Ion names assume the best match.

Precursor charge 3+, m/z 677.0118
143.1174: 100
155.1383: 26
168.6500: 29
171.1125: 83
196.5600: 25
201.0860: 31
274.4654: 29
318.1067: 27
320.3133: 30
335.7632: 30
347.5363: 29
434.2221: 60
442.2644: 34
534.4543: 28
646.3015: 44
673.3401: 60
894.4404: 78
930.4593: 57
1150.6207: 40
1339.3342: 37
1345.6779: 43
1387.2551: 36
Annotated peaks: 434.2221 y4; 646.3015 y6 +PD; 1345.6779 y12; 673.3401 y12^2; 894.4404 y16^2; 171.1125 b2 +AV; 143.1174 a2; 201.0860 AE internal
Candidate peptides:
#1 AVAEELAPERGFLPDASEK, 0.90
Calculated monoisotopic mass: 2028.0164 Da; Precursor mass error: -1.4 ppm; Explained intensity: 52%; Measured neutral mass: 2028.014 Da; Order taken from the database: A1-V2, E4-A7, P8-L13, P14-D15, A16-K19

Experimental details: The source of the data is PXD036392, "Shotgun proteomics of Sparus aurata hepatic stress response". The origin of the sample is Sparus aurata. Proteolysis: trypsin. Instrument for these spectra: Q Exactive.